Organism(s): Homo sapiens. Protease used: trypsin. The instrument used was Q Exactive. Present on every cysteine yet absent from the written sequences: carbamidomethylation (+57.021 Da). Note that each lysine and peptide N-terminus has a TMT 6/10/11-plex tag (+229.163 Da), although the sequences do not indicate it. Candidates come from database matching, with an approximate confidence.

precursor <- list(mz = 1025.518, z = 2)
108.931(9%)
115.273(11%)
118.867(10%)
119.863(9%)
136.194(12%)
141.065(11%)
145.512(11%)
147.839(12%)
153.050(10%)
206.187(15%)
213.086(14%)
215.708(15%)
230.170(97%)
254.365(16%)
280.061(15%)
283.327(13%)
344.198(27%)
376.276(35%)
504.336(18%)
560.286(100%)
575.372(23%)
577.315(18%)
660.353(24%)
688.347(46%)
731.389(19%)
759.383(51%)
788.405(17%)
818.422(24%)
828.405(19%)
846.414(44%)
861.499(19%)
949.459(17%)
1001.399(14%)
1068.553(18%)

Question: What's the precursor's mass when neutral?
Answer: Taking the proton mass 1.00728 off the m/z and then multiplying by 2 gives 2049.021 Da.

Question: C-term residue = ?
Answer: K = lysine.

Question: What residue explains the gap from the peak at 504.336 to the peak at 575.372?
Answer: The two peaks differ by 71.036; this matches alanine (A), residue mass 71.037.

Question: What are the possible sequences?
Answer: NTDQASMPDNTAAQK
Confidence: near certain, 99%
Other contenders: nothing close

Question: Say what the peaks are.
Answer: 376.276 -> y1 +K | 504.336 -> y2 +Q | 575.372 -> y3 +A | 861.499 -> y6 +NTA | 560.286 -> b3 +NTD | 688.347 -> b4 +Q | 759.383 -> b5 +A | 846.414 -> b6 +S | 828.405 -> b6-H2O | 660.353 -> a4 | 731.389 -> a5 | 818.422 -> a6 | 213.086 -> internal-PD | 230.170 -> cleaved tag

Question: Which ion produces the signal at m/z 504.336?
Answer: m/z 504.336 is identified as y2, representing the last 2 residues (QK), charge 1+.